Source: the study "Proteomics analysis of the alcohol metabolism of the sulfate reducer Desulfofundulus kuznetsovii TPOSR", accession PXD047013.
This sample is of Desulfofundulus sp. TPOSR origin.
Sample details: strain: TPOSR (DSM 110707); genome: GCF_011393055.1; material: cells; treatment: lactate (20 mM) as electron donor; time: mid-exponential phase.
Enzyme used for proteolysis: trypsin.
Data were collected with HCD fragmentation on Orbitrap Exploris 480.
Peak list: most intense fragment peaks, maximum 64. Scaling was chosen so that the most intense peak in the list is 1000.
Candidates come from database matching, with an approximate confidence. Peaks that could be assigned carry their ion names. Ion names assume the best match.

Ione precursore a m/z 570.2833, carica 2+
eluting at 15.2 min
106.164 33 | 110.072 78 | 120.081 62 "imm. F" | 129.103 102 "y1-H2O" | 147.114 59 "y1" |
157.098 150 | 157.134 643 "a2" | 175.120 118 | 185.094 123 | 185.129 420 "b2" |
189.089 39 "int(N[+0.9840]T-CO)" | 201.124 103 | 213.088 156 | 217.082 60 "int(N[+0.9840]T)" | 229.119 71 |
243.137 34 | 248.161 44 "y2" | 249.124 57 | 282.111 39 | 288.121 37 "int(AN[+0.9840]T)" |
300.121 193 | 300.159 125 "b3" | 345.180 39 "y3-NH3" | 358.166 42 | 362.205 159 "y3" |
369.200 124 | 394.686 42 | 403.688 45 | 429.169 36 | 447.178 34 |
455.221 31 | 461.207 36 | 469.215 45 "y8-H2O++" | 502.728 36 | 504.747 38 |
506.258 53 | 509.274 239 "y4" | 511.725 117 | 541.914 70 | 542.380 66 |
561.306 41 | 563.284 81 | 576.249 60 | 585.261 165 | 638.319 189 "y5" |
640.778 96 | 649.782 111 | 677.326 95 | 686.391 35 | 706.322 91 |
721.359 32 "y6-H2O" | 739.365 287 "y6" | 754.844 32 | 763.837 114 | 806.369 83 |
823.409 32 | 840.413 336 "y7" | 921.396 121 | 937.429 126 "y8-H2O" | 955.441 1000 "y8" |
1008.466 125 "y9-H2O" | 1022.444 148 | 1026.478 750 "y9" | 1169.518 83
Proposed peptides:
1. IAN[+0.9840]TTEFNTK, confident, 99%
Modifications: deamidation on N3 | Chemical formula: C49H78N12O19 | Calculated monoisotopic mass: 1138.5506 Da | Precursor error: +1.3 ppm | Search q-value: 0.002 | Neutral mass: 1138.552 Da | Order taken from the database: none